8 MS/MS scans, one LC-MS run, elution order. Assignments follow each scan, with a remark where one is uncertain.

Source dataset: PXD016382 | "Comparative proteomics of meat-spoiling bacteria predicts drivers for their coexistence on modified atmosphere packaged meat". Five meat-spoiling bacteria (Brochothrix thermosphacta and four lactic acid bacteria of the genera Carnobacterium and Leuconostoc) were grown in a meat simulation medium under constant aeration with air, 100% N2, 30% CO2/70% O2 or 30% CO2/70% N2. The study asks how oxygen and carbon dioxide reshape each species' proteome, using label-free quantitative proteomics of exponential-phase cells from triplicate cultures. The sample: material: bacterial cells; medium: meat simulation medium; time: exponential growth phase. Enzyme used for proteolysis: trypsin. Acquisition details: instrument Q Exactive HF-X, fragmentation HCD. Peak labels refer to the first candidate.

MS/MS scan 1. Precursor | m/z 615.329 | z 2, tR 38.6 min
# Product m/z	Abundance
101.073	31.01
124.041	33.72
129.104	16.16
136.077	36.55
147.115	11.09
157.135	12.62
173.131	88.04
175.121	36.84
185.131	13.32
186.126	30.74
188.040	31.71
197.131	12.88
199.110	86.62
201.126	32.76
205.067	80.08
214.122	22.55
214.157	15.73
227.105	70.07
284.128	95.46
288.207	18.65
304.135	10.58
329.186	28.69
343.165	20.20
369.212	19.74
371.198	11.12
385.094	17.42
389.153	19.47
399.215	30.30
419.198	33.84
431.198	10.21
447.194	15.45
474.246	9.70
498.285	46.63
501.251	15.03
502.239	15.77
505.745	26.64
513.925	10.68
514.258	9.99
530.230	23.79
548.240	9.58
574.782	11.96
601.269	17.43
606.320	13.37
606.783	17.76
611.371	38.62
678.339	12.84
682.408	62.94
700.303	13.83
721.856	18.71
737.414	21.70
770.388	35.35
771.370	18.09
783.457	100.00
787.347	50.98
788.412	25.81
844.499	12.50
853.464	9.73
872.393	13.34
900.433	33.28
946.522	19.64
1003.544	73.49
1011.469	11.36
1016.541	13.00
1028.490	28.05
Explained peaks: 175.121 y1; 399.215 y3; 498.285 y4; 611.371 y5; 682.408 y6; 783.457 y7; 946.522 y8; 1003.544 y9; 227.105 b2; 284.128 b3; 447.194 b4; 548.240 b5; 530.230 b5-H2O; 601.269 b6-H2O; 199.110 a2; 419.198 a4; 606.320 p-H2O^2; 157.135 internal AI-CO; 185.131 internal AI; 136.077 Imm-Y
Rank 1: (+26.02)-EAGYTAIVSHR
Posterior probability: 0.90
Matched intensity: 46% | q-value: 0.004 | Precursor neutral mass: 1228.643 Da

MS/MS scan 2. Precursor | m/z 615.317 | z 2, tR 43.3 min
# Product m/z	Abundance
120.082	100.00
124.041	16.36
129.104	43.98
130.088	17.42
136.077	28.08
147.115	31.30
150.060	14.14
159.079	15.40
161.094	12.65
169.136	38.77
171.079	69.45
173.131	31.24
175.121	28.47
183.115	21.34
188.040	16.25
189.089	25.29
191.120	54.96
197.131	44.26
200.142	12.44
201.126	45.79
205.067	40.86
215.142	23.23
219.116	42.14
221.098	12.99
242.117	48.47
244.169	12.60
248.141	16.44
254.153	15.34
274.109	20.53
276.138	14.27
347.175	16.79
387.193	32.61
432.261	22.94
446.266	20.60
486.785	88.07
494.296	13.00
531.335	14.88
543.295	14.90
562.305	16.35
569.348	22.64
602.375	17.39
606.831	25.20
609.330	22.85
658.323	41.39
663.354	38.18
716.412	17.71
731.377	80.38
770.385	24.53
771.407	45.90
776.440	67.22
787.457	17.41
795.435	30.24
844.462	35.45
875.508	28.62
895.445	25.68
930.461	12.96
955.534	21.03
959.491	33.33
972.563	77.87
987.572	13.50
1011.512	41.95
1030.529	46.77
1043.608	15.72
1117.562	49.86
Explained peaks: 147.115 y1; 446.266 y4; 609.330 y5; 795.435 y7; 1011.512 y9; 219.116 b2; 129.104 y1-H2O; 130.088 y1-NH3; 191.120 a2; 120.082 Imm-F; 136.077 Imm-Y
Rank 1: FASESVYN(+0.98)AIK
Posterior probability: 0.75
Precursor neutral mass: 1228.619 Da

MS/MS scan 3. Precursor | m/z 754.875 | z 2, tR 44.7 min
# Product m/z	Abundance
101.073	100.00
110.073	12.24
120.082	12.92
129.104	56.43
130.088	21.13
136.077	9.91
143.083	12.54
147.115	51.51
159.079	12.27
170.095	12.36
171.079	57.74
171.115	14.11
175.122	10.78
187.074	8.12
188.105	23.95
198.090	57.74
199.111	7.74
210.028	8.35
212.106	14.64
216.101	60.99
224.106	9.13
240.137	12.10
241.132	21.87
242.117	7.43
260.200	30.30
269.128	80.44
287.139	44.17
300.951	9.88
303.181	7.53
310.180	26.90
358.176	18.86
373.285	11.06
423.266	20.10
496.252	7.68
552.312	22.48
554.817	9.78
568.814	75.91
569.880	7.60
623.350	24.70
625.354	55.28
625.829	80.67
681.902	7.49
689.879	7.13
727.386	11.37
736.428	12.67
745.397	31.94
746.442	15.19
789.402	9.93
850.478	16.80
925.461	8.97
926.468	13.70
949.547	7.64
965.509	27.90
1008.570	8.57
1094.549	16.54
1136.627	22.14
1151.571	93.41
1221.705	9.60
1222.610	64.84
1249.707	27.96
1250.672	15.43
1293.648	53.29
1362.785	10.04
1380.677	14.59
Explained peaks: 147.115 y1; 310.180 y2; 423.266 y3; 552.312 y4; 623.350 y5; 736.428 y6; 850.478 y7; 965.509 y8; 1094.549 y9; 1151.571 y10; 1222.610 y11; 1293.648 y12; 1380.677 y13; 216.101 b2; 287.139 b3; 358.176 b4; 129.104 y1-H2O; 130.088 y1-NH3; 198.090 b2-H2O; 269.128 b3-H2O; 101.073 a1; 188.105 a2; 143.083 internal AA; 159.079 internal SA; 187.074 internal GE; 136.077 Imm-Y
Rank 1: (+57.02)-ASAAGEDNLAELYK
Posterior probability: 0.90
Matched intensity: 57% | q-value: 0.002 | Taxon: Leuconostoc gelidum | Precursor neutral mass: 1507.735 Da

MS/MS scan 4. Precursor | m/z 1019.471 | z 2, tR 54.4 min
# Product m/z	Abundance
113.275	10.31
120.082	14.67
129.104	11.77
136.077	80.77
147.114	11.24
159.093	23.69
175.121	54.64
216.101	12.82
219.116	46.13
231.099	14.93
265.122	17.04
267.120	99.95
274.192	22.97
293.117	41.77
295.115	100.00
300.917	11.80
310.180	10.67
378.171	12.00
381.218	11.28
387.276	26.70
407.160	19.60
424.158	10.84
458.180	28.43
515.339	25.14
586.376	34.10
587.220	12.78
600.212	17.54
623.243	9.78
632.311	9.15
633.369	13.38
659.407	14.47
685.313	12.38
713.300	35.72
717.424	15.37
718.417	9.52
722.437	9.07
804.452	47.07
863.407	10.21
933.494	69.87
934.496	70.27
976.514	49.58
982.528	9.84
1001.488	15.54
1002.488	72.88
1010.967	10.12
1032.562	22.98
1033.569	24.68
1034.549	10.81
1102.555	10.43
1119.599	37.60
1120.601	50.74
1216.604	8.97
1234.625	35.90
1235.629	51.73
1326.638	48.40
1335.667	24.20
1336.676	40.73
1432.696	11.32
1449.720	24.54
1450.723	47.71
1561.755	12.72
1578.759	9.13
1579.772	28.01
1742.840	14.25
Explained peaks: 175.121 y1; 274.192 y2; 387.276 y3; 515.339 y4; 586.376 y5; 717.424 y6; 804.452 y7; 933.494 y8; 1032.562 y9; 1119.599 y10; 1234.625 y11; 1335.667 y12; 1449.720 y13; 1578.759 y14; 295.115 b2; 458.180 b3; 587.220 b4; 1216.604 y11-H2O; 1432.696 y13-NH3; 1561.755 y14-NH3; 267.120 a2; 216.101 internal NT; 265.122 internal YE-CO; 293.117 internal YE; 407.160 internal YEN; 424.158 internal MYE; 136.077 Imm-Y; 934.496 y8 iso1; 1033.569 y9 iso1; 1120.601 y10 iso1; 1235.629 y11 iso1; 1336.676 y12 iso1; 1450.723 y13 iso1; 1579.772 y14 iso1
Rank 1: YMYENTDSVESMAQLVR with an M+2 precursor
Posterior probability: 0.95
Matched intensity: 68% | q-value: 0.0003 | Precursor neutral mass: 2036.927 Da (M+2 peak)

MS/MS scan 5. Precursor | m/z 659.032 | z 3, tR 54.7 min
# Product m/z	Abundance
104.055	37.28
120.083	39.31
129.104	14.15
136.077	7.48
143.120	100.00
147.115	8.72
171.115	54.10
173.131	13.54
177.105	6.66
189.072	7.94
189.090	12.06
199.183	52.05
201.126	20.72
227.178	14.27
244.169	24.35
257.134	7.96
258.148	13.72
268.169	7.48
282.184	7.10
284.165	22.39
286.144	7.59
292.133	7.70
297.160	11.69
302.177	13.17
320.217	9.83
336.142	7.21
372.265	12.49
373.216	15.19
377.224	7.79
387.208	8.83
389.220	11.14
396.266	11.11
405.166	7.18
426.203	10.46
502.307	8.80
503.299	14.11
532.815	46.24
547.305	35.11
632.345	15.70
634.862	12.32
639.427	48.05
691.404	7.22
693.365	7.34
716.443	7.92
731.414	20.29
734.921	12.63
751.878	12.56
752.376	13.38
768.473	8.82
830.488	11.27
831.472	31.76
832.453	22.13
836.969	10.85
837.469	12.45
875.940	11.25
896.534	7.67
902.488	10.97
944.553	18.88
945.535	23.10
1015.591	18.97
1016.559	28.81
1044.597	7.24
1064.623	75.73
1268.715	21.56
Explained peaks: 147.115 y1; 244.169 y2; 372.265 y3; 639.427 y6; 320.217 y6^2; 768.473 y7; 896.534 y8; 1064.623 y10; 532.815 y10^2; 1268.715 y12; 634.862 y12^2; 691.404 y13^2; 734.921 y14^2; 836.969 y16^2; 902.488 y17^2; 171.115 b2; 129.104 y1-H2O; 143.120 a2; 173.131 internal SI-CO; 189.072 internal MG; 201.126 internal SI; 258.148 internal SIG; 268.169 internal PGI; 292.133 internal GFS; 297.160 internal PAQ; 336.142 internal MGF; 396.266 internal PGIK; 426.203 internal PAQE; 104.055 Imm-M; 120.083 Imm-F; 837.469 y16^2 iso1
Rank 1: AVMGFSIGFPAQEPGIKPK with an M+1 precursor
Posterior probability: 0.99
Matched intensity: 57% | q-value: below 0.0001 | Taxon: Leuconostoc gelidum | Precursor neutral mass: 1974.074 Da (M+1 peak)

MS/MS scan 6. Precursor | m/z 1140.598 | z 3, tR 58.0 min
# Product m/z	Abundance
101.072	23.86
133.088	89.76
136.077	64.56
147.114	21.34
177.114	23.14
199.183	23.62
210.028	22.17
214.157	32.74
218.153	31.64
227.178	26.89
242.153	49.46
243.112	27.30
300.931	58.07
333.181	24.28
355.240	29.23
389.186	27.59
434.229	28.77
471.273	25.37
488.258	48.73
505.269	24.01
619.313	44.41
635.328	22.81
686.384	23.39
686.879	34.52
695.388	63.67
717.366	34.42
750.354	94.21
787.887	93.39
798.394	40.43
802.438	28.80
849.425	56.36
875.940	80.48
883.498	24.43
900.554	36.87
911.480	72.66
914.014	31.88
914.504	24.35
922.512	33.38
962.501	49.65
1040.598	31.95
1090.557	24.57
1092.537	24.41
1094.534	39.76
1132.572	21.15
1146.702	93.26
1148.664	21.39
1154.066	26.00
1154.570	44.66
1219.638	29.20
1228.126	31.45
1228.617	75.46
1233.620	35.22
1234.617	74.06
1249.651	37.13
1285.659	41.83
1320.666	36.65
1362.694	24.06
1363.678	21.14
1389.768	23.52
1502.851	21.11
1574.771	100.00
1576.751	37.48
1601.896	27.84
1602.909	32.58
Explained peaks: 147.114 y1; 218.153 y2; 333.181 y3; 434.229 y4; 505.269 y5; 619.313 y6; 750.354 y7; 849.425 y8; 962.501 y9; 1090.557 y10; 1362.694 y13; 1574.771 y15; 787.887 y15^2; 242.153 b2; 355.240 b3; 1389.768 b11; 695.388 b11^2; 1502.851 b12; 922.512 b15^2; 686.384 b11-H2O^2; 686.879 b11-NH3^2; 914.014 b15-NH3^2; 1219.638 b21-H2O^2; 101.072 a1; 214.157 a2; 199.183 internal LL-CO; 227.178 internal LL; 243.112 internal NQ; 136.077 Imm-Y
Rank 1: QLLEIFRPTQYIVNQPDGSQQLVMNATDAK with an M+2 precursor
Posterior probability: 0.50
Also possible: QLLEIFRPTQYIVN(+0.98)QPDGSQQLVMNATDAK with an M+1 precursor [0.35]; QLLEIFRPTQYIVNQ(+0.98)PDGSQQLVMNATDAK with an M+1 precursor [0.10]
Taxon: Leuconostoc gelidum | Precursor neutral mass: 3418.772 Da (M+2 peak)

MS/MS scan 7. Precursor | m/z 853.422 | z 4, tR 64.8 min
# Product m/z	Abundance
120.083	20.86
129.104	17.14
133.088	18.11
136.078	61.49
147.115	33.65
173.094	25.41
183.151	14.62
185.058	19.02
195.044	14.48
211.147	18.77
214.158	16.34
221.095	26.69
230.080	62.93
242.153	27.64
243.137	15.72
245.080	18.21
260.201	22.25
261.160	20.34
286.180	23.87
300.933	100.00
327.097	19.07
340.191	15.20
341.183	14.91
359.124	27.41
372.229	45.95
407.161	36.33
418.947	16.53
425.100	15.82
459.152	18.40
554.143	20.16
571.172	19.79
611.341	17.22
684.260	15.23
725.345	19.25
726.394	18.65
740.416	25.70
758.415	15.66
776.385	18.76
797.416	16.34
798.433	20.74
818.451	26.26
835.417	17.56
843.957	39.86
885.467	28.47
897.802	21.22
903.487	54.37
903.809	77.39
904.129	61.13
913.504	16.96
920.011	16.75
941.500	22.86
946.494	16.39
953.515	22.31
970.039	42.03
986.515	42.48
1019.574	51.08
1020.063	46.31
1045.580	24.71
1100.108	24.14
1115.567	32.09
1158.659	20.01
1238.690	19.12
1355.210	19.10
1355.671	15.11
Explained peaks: 147.115 y1; 260.201 y2; 133.088 y3^3; 798.433 y6; 885.467 y7; 986.515 y8; 1115.567 y9; 725.345 y12^2; 903.487 y24^3; 230.080 b2; 129.104 y1-H2O; 327.097 b3-H2O; 571.172 b5-H2O; 684.260 b6-H2O; 340.191 internal ELP; 407.161 internal NYE; 136.078 Imm-Y
Rank 1: DNN(+0.98)DELPIEIEHVAGVLTGNYETSSWQHLK with an M+1 precursor
Posterior probability: 0.55
Also possible: DNNDELPIEIEHVAGVLTGNYETSSWQHLK with an M+2 precursor [0.20]; DNNDELPIEIEHVAGVLTGN(+0.98)YETSSWQHLK with an M+1 precursor [0.10]
Taxon: Leuconostoc gelidum | Precursor neutral mass: 3409.659 Da (M+1 peak)

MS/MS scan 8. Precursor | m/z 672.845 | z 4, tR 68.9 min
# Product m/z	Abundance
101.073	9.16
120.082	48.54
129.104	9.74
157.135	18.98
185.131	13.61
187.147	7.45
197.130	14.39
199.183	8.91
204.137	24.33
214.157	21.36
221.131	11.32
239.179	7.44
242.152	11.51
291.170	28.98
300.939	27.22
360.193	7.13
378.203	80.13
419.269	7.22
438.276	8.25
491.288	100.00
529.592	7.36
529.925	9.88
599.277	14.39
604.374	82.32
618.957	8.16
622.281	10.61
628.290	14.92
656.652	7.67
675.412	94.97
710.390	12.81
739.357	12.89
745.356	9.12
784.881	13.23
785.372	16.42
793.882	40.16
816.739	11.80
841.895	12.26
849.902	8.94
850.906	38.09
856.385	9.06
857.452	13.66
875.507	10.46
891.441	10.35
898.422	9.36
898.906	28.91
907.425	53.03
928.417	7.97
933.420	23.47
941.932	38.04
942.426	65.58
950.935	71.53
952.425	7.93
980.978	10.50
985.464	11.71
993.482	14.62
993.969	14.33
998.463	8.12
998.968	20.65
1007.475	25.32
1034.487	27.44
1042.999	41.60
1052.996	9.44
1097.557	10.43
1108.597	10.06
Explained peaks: 204.137 y2; 291.170 y3; 378.203 y4; 491.288 y5; 604.374 y6; 675.412 y7; 745.356 y14^2; 793.882 y15^2; 850.906 y16^2; 980.978 y18^2; 1052.996 y20^2; 242.152 b2; 129.104 y1-H2O; 360.193 y4-H2O; 784.881 y15-H2O^2; 785.372 y15-NH3^2; 841.895 y16-H2O^2; 438.276 b4-H2O; 710.390 b7-H2O; 857.452 b8-H2O; 101.073 a1; 214.157 a2; 157.135 internal LA-CO; 185.131 internal LA; 120.082 Imm-F
Rank 1: QLTIQGSFINPNAFEDSLALLSSGK, carrying a calcium ion in place of two protons (+37.947 Da) at an undetermined site
Posterior probability: 0.90
Taxon: Leuconostoc gelidum | Precursor neutral mass: 2687.351 Da